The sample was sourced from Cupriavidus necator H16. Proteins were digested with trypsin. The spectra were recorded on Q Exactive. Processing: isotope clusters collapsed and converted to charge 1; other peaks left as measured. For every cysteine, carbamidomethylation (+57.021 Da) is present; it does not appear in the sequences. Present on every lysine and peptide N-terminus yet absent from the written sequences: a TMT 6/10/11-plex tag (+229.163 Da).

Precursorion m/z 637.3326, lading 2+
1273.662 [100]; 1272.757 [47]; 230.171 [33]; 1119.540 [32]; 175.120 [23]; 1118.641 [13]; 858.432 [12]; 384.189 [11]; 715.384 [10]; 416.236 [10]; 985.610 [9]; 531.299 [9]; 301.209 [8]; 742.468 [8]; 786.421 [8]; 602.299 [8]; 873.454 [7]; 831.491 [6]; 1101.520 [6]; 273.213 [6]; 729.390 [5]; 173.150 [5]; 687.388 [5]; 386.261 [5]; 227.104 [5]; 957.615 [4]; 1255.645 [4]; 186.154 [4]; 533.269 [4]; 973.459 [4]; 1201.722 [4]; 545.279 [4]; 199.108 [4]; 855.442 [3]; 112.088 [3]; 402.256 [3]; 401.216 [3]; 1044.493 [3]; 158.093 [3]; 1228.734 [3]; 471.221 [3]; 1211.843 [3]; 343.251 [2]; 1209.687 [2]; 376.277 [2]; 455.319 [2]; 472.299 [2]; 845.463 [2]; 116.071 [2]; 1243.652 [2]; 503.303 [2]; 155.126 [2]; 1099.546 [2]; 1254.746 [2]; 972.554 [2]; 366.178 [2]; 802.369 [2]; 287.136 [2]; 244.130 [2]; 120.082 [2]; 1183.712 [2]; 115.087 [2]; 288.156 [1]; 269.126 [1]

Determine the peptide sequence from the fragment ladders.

The precursor ion (m/z 637.3326, charge 2+) has a neutral mass of 1272.651 Da.

y ions, from the C-terminus, starting at water plus a proton (19.018):
y1 175.120: +156.102 = R
y3 401.216: +226.096 = possibly E + P
y(n) 729.390: +328.174 = a gap, not read here
y(n) 858.432: +129.042 = E
y(n) 973.459: +115.027 = D
Step from the last y ion to MH+: 300.20 = A with the terminal +229.16

b ions in order from the N-terminus, measured from a proton (1.007):
b1 301.209: +300.202 = A with the terminal +229.16
b2 416.236: +115.027 = D
b3 545.279: +129.043 = E
b4 602.299: +57.020 = G
b5 715.384: +113.085 = L/I
b6 786.421: +71.037 = A
b7 873.454: +87.033 = S
b9 1099.546: +226.092 = possibly E + P
Delta (MH+ - H2O - last b): 156.10 = R

Reading, N- to C-terminus: ADEGLAS[226.092]R (unresolved stretches are given as masses). Read L as L or I.

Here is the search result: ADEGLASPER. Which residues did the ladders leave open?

PE accounts for the 226.092 gap (calc. 226.095).
The peptide's calculated mass is 1272.651 Da.

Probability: 99%
What each peak is: 175.12 y1+; 401.22 y3+; 729.39 y7+; 858.43 y8+; 973.46 y9+; 301.21 b1+; 416.24 b2+; 545.28 b3+; 602.30 b4+; 715.38 b5+; 786.42 b6+; 873.45 b7+; 1099.55 b9+; 158.09 y1-NH3+; 287.14 y2-NH3+; 384.19 y3-NH3+; 471.22 y4-NH3+; 855.44 b7-H2O+; 273.21 a1+; 687.39 a5+; 845.46 a7+; 1273.66 precursor+; 112.09 Imm-R-NH3; 230.17 whole tag